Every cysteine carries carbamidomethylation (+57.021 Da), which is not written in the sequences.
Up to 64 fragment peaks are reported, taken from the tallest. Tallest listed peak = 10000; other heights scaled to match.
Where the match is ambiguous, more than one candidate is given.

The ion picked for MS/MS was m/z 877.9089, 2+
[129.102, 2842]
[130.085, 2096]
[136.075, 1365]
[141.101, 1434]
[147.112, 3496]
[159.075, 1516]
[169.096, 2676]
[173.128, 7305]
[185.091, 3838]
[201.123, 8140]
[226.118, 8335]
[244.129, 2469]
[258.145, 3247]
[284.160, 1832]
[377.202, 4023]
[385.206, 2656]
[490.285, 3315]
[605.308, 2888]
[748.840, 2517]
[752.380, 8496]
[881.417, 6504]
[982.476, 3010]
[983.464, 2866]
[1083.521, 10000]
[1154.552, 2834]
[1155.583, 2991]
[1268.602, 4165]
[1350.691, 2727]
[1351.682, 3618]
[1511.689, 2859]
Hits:
1. GSVENNATTEFDLTEK [99%]
Modifications: none
Intensity explained: 61%
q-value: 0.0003
Observed mass: 1753.803 Da
Peaks accounted for: y1-18 = 129.10 | y1-17 = 130.09 | y1 = 147.11 | b3-18 = 226.12 | b3 = 244.13 | y2-18 = 258.15 | y3 = 377.20 | y4 = 490.29 | y5 = 605.31 | y6 = 752.38 | y7 = 881.42 | y8 = 982.48 | y9 = 1083.52 | y10 = 1154.55 | y11 = 1268.60 | y13 = 1511.69

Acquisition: Experimental condition: organism: marine phytoplankton community (marine metagenome); material: seawater particulate biomass on GFF filter; setting: coastal Antarctic surface ocean, shipboard incubation; treatment: zinc. The peptides result from digestion with trypsin. The data come from Orbitrap Fusion.